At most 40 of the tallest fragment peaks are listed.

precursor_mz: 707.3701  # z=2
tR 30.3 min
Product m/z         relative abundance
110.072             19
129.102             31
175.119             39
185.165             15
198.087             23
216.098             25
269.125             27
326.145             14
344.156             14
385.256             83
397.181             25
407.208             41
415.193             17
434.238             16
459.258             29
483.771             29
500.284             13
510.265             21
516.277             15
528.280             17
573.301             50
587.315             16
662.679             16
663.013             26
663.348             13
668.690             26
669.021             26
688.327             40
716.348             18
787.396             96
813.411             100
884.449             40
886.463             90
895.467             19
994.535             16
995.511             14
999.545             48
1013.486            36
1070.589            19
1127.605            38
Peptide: AGSAGALVVDGGPGTGK
Posterior probability: 99%
PTMs: none
Precursor mass error: -0.2 ppm
Share of listed intensity explained: 52%
Cleavages seen: 10 of 16
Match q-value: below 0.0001
Species: Frankia alni
Neutral mass: 1412.726 Da
Residues whose order the peaks leave open: A1-S3, P13-K17
Identified fragments:
  459.258 y5
  516.277 y6 +G
  573.301 y7 +G
  688.327 y8 +D
  787.396 y9 +V
  886.463 y10 +V
  999.545 y11 +L
  1070.589 y12 +A
  1127.605 y13 +G
  216.098 b3 +AGS
  344.156 b5 +AG
  415.193 b6 +A
  528.280 b7 +L
  129.102 y1-H2O
  198.087 b3-H2O
  269.125 b4-H2O
  326.145 b5-H2O
  397.181 b6-H2O
  510.265 b7-H2O
  500.284 a7

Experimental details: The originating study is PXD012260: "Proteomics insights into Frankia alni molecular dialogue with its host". Sample source (organism): Frankia alni ACN14a. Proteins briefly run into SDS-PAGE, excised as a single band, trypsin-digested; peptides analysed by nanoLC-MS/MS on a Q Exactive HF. Experimental condition: strain: ACN14a. Digestion: trypsin.